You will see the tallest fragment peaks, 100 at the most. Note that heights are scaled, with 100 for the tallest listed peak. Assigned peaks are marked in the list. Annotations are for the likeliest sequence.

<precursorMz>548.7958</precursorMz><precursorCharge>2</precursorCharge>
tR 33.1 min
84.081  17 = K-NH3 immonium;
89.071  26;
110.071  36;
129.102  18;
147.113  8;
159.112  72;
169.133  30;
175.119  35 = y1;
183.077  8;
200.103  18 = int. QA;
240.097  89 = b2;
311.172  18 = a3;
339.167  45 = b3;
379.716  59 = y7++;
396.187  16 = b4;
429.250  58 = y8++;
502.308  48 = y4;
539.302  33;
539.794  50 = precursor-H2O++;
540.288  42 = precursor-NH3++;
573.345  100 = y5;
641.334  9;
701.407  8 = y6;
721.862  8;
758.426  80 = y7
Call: (pyro)-QQVGQAAQKR
Est. probability: 99%
Modified residues: cyclisation to pyroglutamate on the N-terminus; Elemental formula: C45H77N17O15; Intensity explained: 73%; Protein match: Glycosyl transferase (PP_1786, Q88LZ0); Protein positions: 700-709; Neutral mass: 1095.577 Da

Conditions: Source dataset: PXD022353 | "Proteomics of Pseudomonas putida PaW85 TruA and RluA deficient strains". The origin of the sample is Pseudomonas putida KT2440. Experimental condition: strain: PaW85 (KT2440 isogenic); material: whole cells; genotype: rluA deletion; medium: M9 glucose + casamino acids; time: mid-log phase. Enzyme used for proteolysis: trypsin. Source instrument: LTQ Orbitrap XL.